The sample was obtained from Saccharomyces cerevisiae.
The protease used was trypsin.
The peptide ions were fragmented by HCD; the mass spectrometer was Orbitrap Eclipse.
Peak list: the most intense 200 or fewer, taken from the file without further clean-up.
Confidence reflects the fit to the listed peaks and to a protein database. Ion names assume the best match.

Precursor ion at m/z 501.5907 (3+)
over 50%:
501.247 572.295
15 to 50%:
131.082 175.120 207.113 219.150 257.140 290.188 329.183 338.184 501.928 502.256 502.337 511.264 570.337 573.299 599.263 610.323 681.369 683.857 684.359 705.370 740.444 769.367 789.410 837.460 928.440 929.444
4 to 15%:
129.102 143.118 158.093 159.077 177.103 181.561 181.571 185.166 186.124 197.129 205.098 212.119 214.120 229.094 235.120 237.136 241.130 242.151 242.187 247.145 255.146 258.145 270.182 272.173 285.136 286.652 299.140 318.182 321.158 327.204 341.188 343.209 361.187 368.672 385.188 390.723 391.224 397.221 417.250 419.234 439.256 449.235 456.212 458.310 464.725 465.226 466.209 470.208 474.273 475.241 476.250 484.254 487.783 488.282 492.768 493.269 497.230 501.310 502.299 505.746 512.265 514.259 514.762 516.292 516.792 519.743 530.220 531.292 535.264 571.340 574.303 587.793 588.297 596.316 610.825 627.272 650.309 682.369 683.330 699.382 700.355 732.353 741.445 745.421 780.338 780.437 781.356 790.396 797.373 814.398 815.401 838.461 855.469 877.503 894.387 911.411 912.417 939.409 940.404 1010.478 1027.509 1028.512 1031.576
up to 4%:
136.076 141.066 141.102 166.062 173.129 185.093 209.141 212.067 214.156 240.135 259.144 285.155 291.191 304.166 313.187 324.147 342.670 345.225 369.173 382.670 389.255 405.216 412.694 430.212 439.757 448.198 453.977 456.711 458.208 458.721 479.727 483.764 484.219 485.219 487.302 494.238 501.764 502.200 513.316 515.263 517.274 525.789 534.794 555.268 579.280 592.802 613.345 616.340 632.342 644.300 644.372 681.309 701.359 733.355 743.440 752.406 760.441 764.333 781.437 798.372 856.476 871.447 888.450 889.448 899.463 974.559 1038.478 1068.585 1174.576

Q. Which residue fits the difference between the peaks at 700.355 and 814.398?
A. The gap equals 114.043 and corresponds to asparagine (N), which has a residue mass of 114.043.

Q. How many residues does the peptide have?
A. A total of 12 residues.

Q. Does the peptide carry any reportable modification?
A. Yes. To report: acetylation on K3.

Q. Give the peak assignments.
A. 175.120 y1 | 338.184 y2 | 475.241 y3 | 572.295 y4 | 286.652 y4^2 | 700.355 y5 | 814.398 y6 | 928.440 y7 | 464.725 y7^2 | 1027.509 y8 | 514.259 y8^2 | 1174.576 y9 | 587.793 y9^2 | 159.077 b2 | 329.183 b3 | 476.250 b4 | 158.093 y1-NH3 | 321.158 y2-NH3 | 555.268 y4-NH3 | 683.330 y5-NH3 | 797.373 y6-NH3 | 911.411 y7-NH3 | 456.212 y7-NH3^2 | 1010.478 y8-NH3 | 505.746 y8-NH3^2 | 579.280 y9-NH3^2 | 141.066 b2-H2O | 131.082 a2 | 361.187 internal FVN | 417.250 internal K(+42.01)FV | 531.292 internal K(+42.01)FVN | 136.076 imm. Y | 143.118 imm. K(ac) | 456.711 y7-NH3^2+i | 465.226 y7^2+i | 514.762 y8^2+i | 515.263 y8^2+2i | 573.299 y4+i | 574.303 y4+2i | 588.297 y9^2+i | 701.359 y5+i | 798.372 y6-NH3+i | 815.401 y6+i | 912.417 y7-NH3+i | 929.444 y7+i | 1028.512 y8+i

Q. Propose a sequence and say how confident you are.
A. SAK(+42.01)FVNNQPHYR
Assignment confidence: 99%
Also possible: none in contention

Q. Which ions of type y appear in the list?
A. y1, y2, y3, y4, y5, y6, y7, y8 and y9.

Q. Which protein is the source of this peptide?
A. Cytoplasmic 60S subunit biogenesis factor REI1 (REI1, P38344), residues 377 to 388.

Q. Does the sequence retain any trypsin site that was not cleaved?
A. No missed cleavages.

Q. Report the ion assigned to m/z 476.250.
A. The peak at m/z 476.250 is the ion b4, which here means the first 4 residues (SAKF), charge 1+.